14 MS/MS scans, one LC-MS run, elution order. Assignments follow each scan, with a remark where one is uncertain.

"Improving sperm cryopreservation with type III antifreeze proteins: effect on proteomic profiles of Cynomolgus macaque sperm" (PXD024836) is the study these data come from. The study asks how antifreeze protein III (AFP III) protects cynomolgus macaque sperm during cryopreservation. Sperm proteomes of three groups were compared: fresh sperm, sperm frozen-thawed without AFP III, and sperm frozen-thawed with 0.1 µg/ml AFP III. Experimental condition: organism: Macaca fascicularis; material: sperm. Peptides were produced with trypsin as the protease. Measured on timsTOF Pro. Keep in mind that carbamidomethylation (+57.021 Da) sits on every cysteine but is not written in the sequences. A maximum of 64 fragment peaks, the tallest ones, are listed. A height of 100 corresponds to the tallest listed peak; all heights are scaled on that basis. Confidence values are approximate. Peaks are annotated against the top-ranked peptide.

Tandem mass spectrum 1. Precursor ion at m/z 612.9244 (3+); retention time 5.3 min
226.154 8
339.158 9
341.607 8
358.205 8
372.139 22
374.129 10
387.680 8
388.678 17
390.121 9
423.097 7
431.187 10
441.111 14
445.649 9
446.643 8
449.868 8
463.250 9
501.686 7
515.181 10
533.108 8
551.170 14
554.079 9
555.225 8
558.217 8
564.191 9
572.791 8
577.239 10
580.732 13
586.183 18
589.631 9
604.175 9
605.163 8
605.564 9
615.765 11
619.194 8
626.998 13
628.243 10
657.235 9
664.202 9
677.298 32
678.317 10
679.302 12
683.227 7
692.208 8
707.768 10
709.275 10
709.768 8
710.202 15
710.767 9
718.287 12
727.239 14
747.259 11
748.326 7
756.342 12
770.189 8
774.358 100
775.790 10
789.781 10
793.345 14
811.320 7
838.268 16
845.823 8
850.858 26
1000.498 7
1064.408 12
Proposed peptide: no peptide assigned
Measured neutral mass: 1835.751 Da

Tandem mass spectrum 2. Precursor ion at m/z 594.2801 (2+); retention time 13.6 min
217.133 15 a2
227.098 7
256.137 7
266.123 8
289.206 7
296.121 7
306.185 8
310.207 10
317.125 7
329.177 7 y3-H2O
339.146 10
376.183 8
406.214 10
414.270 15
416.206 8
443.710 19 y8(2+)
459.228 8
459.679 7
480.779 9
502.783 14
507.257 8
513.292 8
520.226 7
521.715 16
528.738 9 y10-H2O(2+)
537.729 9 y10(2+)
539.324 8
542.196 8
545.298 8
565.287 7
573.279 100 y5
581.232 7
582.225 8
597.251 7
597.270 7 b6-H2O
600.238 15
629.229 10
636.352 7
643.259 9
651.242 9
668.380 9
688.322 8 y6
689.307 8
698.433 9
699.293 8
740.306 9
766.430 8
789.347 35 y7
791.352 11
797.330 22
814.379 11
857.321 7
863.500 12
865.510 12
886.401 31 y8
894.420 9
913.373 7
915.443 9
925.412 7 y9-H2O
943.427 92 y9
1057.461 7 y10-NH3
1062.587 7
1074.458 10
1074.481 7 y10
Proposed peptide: LMGPTDPEEAK (prob. 85%) / none of these (prob. 15%)
Elemental formula: C50H82N12O19S
Calculated mass: 1186.5540 Da
Error: -7.0 ppm
Measured neutral mass: 1186.546 Da
Stretches of unproven order: P7-K11

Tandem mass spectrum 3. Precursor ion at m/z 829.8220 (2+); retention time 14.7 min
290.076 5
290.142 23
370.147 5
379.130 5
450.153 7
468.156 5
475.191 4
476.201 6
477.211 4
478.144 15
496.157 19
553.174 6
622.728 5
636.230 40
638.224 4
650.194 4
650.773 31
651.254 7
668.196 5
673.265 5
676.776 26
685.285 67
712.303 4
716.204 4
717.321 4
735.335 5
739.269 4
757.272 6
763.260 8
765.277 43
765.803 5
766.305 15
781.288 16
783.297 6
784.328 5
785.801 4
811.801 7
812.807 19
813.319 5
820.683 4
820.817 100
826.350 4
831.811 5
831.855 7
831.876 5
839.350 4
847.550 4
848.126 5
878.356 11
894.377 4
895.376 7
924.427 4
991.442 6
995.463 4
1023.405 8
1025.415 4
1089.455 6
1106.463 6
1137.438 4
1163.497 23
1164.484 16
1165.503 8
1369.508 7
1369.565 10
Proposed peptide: no peptide assigned
Measured neutral mass: 1657.629 Da

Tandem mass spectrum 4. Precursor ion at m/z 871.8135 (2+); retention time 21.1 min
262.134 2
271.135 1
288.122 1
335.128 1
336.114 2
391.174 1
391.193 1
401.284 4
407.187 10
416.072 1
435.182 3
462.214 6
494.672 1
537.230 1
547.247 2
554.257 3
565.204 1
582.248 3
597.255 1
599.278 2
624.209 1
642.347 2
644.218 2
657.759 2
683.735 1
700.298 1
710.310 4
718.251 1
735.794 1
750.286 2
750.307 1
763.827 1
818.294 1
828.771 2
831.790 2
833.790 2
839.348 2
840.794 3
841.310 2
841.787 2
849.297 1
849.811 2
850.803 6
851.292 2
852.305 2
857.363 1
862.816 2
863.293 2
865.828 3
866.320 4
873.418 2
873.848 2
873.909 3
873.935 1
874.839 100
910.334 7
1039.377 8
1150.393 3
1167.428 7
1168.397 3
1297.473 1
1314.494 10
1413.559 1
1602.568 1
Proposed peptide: no confident match
Measured neutral mass: 1741.612 Da

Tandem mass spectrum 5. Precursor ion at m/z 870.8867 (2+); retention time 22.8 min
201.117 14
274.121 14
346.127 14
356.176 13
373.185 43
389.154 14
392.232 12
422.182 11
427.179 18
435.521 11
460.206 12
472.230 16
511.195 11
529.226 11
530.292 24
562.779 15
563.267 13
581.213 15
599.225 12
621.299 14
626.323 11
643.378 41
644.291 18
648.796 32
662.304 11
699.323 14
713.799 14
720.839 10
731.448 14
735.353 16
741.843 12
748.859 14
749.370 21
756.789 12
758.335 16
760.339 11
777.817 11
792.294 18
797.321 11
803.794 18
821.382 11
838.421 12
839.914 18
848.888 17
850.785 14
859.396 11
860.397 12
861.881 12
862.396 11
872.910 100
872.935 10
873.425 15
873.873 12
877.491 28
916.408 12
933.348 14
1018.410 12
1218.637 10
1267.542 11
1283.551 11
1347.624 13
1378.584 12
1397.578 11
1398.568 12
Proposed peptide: unknown
Measured neutral mass: 1739.759 Da

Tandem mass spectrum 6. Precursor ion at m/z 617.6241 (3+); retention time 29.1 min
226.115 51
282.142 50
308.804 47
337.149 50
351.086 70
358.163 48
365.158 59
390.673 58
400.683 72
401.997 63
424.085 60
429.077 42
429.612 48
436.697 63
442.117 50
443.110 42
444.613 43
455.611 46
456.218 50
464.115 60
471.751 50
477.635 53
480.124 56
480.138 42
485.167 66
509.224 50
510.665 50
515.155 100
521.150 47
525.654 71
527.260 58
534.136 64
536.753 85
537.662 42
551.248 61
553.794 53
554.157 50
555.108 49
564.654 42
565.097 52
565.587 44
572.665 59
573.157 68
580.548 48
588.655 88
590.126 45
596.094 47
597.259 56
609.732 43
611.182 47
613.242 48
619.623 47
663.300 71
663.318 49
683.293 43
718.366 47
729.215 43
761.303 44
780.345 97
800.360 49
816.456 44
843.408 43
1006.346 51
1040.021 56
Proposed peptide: unknown
Measured neutral mass: 1849.850 Da

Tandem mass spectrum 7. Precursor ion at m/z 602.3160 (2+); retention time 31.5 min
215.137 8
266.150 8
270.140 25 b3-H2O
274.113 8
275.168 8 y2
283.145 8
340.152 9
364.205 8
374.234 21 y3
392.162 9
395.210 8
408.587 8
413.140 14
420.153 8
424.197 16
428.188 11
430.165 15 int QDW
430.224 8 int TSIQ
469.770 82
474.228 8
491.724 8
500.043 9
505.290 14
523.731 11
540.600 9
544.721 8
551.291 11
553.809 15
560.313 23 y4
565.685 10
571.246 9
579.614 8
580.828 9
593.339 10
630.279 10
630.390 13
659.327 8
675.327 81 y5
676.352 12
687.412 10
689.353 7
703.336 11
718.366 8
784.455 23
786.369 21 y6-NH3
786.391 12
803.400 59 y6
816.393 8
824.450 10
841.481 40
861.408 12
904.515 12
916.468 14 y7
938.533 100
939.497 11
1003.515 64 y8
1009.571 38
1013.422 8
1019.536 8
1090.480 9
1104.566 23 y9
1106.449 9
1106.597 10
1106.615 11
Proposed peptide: VTSIQDWVQK (prob. 95%)
Elemental formula: C54H86N14O17
Calculated mass: 1202.6295 Da
Error: -10.0 ppm
Measured neutral mass: 1202.617 Da
Stretches of unproven order: Q9-K10

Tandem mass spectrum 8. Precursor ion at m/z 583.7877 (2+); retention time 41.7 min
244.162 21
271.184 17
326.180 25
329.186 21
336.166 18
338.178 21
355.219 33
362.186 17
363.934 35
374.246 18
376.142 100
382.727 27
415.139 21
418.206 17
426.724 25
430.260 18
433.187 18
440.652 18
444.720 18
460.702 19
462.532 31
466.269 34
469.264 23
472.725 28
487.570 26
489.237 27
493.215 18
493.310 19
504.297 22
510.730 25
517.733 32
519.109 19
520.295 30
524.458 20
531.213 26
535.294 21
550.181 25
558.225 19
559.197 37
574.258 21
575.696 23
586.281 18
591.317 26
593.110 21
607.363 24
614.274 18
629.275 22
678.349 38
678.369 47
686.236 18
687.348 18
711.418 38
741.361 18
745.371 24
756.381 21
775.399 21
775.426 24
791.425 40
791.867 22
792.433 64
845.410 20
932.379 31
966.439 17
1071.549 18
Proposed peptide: unassigned
Measured neutral mass: 1165.561 Da

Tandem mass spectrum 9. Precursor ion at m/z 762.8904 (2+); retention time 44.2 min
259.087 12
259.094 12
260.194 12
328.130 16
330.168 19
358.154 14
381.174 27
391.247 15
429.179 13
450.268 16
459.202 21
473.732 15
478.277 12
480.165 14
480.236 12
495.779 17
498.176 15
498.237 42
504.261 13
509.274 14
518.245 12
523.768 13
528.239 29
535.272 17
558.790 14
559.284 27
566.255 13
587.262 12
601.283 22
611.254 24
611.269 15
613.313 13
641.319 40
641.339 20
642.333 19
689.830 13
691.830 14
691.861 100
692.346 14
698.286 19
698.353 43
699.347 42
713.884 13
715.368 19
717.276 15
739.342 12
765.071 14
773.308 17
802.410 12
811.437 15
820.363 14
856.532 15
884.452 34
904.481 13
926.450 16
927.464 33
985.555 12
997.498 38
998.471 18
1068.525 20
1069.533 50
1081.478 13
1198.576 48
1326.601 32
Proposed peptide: unidentified
Measured neutral mass: 1523.766 Da
A peptide near this m/z would explain some peaks: TVEEAADLSLGYMK, charge 2, m/z 763.87; its peaks: b3 330.168, y4 498.237, b6 601.283, y6 698.353, y7 811.437, y9 997.498

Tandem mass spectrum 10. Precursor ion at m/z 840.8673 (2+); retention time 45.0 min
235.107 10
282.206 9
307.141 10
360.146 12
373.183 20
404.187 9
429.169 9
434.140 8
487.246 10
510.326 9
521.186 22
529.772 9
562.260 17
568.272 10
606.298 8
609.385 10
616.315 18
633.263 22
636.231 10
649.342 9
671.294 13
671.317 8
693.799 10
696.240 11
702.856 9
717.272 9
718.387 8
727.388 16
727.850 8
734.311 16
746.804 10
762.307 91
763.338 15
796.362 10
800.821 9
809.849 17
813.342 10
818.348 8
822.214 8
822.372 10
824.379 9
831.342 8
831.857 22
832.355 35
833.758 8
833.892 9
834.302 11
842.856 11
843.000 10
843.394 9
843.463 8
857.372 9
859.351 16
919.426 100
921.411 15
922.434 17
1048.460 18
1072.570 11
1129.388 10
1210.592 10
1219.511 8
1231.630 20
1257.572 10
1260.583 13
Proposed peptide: no confident match
Measured neutral mass: 1679.720 Da

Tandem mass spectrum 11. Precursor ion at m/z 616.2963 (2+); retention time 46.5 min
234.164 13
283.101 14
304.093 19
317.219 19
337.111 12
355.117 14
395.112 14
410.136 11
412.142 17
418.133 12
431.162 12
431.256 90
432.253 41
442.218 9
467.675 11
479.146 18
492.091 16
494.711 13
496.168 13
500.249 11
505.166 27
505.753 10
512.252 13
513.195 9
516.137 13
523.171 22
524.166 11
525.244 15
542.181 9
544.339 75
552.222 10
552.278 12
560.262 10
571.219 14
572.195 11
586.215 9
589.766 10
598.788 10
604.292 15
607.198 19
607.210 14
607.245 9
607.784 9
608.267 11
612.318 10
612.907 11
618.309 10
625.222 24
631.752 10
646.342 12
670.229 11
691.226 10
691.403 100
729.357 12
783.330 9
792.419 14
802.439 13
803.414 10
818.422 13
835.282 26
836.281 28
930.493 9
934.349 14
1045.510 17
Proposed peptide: unidentified
Measured neutral mass: 1230.578 Da

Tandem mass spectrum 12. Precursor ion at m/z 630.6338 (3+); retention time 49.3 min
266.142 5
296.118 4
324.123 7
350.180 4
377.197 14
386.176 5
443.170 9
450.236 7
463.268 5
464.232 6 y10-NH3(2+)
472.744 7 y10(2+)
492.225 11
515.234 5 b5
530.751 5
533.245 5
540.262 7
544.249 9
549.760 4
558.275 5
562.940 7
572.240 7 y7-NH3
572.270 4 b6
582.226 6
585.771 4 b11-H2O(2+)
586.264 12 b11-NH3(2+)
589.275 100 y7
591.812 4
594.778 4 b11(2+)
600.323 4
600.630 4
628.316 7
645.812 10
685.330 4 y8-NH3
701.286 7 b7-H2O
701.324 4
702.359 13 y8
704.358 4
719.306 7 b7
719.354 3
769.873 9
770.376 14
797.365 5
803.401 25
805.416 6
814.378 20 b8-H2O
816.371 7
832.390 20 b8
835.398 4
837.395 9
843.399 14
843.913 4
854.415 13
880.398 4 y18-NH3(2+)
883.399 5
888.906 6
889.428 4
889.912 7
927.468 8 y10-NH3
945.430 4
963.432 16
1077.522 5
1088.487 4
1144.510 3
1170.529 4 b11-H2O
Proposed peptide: (ac)-AGRGMGM(ox)LNLEIGGDAGGR (prob. 50%) / (ac)-AGRGM(ox)GMLNLEIGGDAGGR (prob. 20%) / none of these (prob. 30%)
Measured neutral mass: 1888.880 Da

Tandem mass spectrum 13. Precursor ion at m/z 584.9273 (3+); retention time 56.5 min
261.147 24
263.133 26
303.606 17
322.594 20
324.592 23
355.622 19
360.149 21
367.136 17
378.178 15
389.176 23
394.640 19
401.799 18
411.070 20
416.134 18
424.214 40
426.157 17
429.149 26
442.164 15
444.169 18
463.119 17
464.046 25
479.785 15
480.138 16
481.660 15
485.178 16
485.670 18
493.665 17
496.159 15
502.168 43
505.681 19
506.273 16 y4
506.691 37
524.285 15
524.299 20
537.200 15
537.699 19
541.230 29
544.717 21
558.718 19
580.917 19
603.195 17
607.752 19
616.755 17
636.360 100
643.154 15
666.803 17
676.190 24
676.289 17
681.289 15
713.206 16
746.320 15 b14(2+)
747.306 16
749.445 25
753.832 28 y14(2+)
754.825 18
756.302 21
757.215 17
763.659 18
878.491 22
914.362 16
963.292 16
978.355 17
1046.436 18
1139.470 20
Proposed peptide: VFAAGEETAHM(ox)SLMDK (prob. 25%) / VFAAGEETAHMSLM(ox)DK (prob. 5%) / none of these (prob. 70%)
Measured neutral mass: 1751.760 Da

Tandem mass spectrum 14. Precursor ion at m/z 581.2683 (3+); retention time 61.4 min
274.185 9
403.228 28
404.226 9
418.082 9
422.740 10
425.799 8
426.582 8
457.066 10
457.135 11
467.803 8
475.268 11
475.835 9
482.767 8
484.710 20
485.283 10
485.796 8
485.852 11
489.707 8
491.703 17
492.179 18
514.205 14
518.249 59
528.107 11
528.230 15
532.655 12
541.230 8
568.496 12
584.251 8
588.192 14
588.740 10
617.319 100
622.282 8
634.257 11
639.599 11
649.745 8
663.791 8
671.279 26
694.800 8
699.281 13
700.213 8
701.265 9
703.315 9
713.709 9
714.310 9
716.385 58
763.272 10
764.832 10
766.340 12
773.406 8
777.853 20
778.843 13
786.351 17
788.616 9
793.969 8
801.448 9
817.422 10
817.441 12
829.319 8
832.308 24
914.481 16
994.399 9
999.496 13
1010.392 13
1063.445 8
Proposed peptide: no confident match
Measured neutral mass: 1740.783 Da